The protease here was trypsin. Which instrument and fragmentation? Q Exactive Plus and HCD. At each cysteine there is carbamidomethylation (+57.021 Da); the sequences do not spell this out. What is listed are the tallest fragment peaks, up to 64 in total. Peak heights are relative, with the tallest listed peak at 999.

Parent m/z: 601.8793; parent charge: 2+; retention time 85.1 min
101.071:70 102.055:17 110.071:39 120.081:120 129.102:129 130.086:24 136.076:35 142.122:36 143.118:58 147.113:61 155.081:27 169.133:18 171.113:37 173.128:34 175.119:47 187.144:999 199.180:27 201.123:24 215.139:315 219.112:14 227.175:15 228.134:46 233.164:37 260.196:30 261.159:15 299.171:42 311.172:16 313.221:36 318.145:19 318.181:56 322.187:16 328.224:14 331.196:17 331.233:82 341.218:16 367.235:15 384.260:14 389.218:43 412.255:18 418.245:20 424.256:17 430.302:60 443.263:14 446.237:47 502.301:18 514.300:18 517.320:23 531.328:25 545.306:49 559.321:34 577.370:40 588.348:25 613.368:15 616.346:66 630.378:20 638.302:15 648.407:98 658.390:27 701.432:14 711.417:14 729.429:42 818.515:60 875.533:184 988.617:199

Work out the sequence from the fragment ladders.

For precursor m/z 601.8793 and charge 2+: neutral mass 1201.744 Da.

y series, C-terminal end first, starting from the mass of water plus a proton (19.018):
y1 147.113: +128.095 = K
y2 260.196: +113.083 = L/I
y3 331.233: +71.037 = A
y4 430.302: +99.069 = V
y5 577.370: +147.068 = F
y6 648.407: +71.037 = A
y8 818.515: +170.108 = possibly A + V, or G + L/I
y9 875.533: +57.018 = G
y10 988.617: +113.084 = L/I
Last y ion to whole peptide (MH+): 214.13 = possibly L/I + T

b ladder from the N-terminus, baseline proton = 1.007:
b2 215.139: +214.132 = possibly L/I + T
b3 328.224: +113.085 = L/I

Partial sequence: (214.132 Da)LG(170.108 Da)AFVALK. L stands for leucine or isoleucine, which have the same mass.

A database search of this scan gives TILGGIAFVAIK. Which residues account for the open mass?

TI weighs 214.132, for the gap of 214.132.
GI weighs 170.106, for the gap of 170.108.
The peptide's calculated mass is 1201.743 Da.

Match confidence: 99%
Labelled peaks:
m/z 187.144: a2
m/z 215.139: b2
m/z 988.617: y10
m/z 875.533: y9
m/z 129.102: y1-18
m/z 120.081: immonium F
m/z 648.407: y6
m/z 331.233: y3
m/z 147.113: y1
m/z 430.302: y4
m/z 818.515: y8
m/z 143.118: internal LG-28
m/z 318.181: internal AFV
m/z 228.134: internal LGG
m/z 389.218: internal GIAF
m/z 299.171: internal GGIA
m/z 577.370: y5
m/z 171.113: internal LG
m/z 313.221: y3-18
m/z 260.196: y2
m/z 199.180: internal IL-28
m/z 130.086: y1-17
m/z 424.256: b5-18
m/z 341.218: internal ILGG
m/z 367.235: b4-18
m/z 227.175: internal IL
m/z 328.224: b3
m/z 219.112: internal AF